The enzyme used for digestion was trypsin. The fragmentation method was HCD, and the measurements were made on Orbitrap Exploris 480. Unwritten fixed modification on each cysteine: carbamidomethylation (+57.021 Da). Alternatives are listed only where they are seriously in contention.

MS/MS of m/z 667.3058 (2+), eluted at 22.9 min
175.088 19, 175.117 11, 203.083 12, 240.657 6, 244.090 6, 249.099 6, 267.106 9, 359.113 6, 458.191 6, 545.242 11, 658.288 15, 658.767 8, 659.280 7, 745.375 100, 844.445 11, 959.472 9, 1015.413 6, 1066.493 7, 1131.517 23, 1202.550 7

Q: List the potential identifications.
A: MAGDDVPAEVSSR
P(correct): 99%

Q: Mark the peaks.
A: 175.09: a2, 175.12: y1, 203.08: b2, 244.09: AGD internal, 658.29: prec-H2O 2+, 745.38: y7, 844.45: y8, 959.47: y9, 1131.52: y11, 1202.55: y12

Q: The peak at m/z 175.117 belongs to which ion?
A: m/z: 175.117 | Ion: y1 | Description: the last residue (R), charge 1+

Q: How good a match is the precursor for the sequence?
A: With a calculated m/z of 667.3063, the error comes to -0.7 ppm.